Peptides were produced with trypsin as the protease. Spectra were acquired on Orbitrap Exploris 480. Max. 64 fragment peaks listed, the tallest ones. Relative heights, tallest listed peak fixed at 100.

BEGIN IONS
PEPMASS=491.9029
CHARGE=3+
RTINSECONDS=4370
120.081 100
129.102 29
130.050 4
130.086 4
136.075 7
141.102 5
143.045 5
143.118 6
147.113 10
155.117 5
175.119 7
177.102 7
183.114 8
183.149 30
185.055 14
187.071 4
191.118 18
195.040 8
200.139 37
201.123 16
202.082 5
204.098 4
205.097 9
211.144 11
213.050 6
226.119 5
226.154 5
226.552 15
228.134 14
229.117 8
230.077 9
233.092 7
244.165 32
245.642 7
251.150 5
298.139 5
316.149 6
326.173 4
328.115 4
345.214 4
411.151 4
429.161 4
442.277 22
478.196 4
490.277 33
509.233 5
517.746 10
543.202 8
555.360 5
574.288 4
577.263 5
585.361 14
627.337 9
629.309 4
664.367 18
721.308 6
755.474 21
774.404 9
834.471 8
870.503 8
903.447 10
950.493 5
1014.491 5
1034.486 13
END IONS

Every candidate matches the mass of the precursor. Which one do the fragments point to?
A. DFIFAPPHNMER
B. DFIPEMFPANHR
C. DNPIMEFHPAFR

Result: C, DNPIMEFHPAFR. Matching b and y ions: 1 for A, 1 for B and 10 for C.

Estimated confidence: 0.99
Peaks accounted for: immonium F 120.081, y4 490.277, y8 1034.486, y7 903.447, y8(2+) 517.746, y5 627.337, y6 774.404, b2 230.077, y1 175.119, y4(2+) 245.642, b2-17 213.050, y8-17(2+) 509.233, a2 202.082, y9(2+) 574.288